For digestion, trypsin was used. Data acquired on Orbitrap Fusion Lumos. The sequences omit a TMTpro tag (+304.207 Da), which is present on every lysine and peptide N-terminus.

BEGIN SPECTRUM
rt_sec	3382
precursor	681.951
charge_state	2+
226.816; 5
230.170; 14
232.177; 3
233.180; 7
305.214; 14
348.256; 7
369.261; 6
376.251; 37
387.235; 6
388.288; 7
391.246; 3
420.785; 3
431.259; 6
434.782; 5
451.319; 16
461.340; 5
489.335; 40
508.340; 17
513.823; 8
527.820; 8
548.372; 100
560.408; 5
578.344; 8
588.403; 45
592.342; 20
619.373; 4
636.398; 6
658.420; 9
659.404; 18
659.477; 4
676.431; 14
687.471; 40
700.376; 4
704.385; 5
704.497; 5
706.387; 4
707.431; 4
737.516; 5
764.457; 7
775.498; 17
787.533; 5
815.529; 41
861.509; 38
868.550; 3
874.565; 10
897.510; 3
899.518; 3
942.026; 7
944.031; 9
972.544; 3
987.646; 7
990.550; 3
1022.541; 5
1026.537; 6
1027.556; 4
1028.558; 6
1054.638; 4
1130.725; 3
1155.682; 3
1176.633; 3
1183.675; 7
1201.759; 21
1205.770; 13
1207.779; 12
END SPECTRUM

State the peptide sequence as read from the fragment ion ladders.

The precursor at m/z 681.951, charge 2+, has a neutral mass of 1361.887 Da.

y ladder as read from the C-terminus, with water plus a proton (19.018) as the base:
y1 451.319: +432.301 = K(+304.21)
y2 548.372: +97.053 = P
y3 676.431: +128.059 = Q
y4 775.498: +99.067 = V
y5 874.565: +99.067 = V
y6 987.646: +113.081 = L/I
From: last y ion; to: whole peptide (MH+); difference: 375.25 = A with the terminal +304.21

The b ions, taken from the N-terminus, build up from a proton (1.007):
b1 376.251: +375.244 = A with the terminal +304.21
b2 489.335: +113.084 = L/I
b3 588.403: +99.068 = V
b4 687.471: +99.068 = V
b5 815.529: +128.058 = Q
Remainder from the last b ion to MH+ minus water: 529.36 = a gap, perhaps K(+304.21) + P

The spectrum is assigned to AIVVQPK, calculated mass 1361.889 Da. Telling L from I takes more than these masses.

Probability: 95%
Annotated peaks:
ion	m/z
cleaved tag	305.21
a1	348.26
b1	376.25
y1	451.32
a2	461.34
b2	489.34
y2	548.37
a3	560.41
b3	588.40
y3-18	658.42
y3-17	659.40
a4	659.48
y3	676.43
b4	687.47
y4	775.50
a5	787.53
b5	815.53
y5	874.57
y6	987.65
Further peaks fit a co-eluting peptide: KMWEPGAQGK/3 at m/z 682.07, with y2 508.34, y3 636.40, y4 707.43, y5 764.46, y6 861.51, b2 868.55, y7 990.55, b3 1054.64, y8 1176.63, b4 1183.68